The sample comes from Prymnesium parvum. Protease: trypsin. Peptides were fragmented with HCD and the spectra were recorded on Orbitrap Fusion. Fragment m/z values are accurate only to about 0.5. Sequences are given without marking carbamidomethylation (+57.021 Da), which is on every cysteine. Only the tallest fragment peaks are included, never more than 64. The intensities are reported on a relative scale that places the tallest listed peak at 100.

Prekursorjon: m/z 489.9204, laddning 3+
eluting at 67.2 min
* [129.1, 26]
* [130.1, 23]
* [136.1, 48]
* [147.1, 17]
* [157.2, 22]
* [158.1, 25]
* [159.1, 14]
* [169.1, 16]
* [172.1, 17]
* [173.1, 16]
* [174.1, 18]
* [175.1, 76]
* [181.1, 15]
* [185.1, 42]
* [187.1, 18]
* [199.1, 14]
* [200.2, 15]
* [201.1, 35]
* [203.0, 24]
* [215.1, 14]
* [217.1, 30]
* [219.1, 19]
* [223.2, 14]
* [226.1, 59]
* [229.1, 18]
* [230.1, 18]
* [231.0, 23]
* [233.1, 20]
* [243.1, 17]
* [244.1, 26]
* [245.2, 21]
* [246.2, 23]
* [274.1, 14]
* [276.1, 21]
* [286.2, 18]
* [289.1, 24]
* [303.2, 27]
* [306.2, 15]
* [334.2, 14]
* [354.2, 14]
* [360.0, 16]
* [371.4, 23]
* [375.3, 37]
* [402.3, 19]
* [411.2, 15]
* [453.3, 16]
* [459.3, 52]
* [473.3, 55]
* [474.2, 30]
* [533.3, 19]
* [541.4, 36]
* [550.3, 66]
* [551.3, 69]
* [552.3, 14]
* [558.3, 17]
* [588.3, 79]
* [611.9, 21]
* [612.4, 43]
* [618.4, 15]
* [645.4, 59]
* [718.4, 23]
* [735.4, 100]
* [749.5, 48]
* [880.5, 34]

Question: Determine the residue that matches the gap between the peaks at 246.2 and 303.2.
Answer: Subtraction gives 57.0, which matches the residue mass of glycine (G) (57.0).

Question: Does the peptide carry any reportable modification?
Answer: Nope.

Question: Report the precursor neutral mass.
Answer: Neutral mass: 1466.739 Da; formula: (m/z − 1.00728) × 3.

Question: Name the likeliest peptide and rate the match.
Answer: MNGATLMHAGIPVR
How sure: very high, 99%

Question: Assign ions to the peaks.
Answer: 157.2 is y1-H2O, 158.1 is y1-NH3, 175.1 is y1, 229.1 is b2-NH3, 246.2 is b2, 274.1 is y2, 303.2 is b3, 354.2 is y3-NH3, 371.4 is y3, 375.3 is y7^2, 541.4 is y5, 588.3 is b6, 611.9 is y12^2, 612.4 is y6, 749.5 is y7, 880.5 is y8